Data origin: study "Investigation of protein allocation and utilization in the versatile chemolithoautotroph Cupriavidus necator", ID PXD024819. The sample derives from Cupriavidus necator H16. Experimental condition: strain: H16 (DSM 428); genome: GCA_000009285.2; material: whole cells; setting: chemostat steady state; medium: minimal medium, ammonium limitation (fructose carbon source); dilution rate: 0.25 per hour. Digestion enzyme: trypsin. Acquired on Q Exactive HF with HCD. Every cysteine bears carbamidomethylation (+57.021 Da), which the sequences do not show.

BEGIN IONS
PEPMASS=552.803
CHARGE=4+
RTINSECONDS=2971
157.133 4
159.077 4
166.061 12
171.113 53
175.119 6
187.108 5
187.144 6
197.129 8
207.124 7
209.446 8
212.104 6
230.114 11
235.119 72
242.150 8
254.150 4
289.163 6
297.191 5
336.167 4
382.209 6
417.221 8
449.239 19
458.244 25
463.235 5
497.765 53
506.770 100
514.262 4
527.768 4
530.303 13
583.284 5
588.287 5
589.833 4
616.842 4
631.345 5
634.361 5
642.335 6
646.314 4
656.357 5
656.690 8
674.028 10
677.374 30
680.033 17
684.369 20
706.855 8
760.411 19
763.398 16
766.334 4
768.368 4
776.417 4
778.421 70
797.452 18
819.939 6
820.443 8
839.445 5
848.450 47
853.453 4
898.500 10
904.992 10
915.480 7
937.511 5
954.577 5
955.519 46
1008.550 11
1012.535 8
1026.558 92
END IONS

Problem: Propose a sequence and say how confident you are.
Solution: {"GLAGTLGLLERDPHTFLQGGR": "very high"}

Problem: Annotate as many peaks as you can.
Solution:
159.077 → GT internal
171.113 → b2
175.119 → y1
207.124 → PH-CO internal
212.104 → AGT-H2O internal
230.114 → AGT internal
235.119 → PH internal
242.150 → b3
289.163 → y3
336.167 → PHT internal
382.209 → b5-H2O
417.221 → y4
449.239 → y8-H2O^2
458.244 → y8^2
497.765 → y9-H2O^2
506.770 → y9^2
514.262 → LERD internal
530.303 → y5
589.833 → b12-H2O^2
642.335 → y11^2
656.357 → y18^3
656.690 → y18^3+i
677.374 → y6
680.033 → y19^3
706.855 → y12^2
760.411 → y7-H2O
763.398 → y13^2
778.421 → y7
819.939 → y14^2
820.443 → y14^2+i
839.445 → y15-H2O^2
848.450 → y15^2
904.992 → y16^2
915.480 → y8
955.519 → y17^2
1012.535 → y9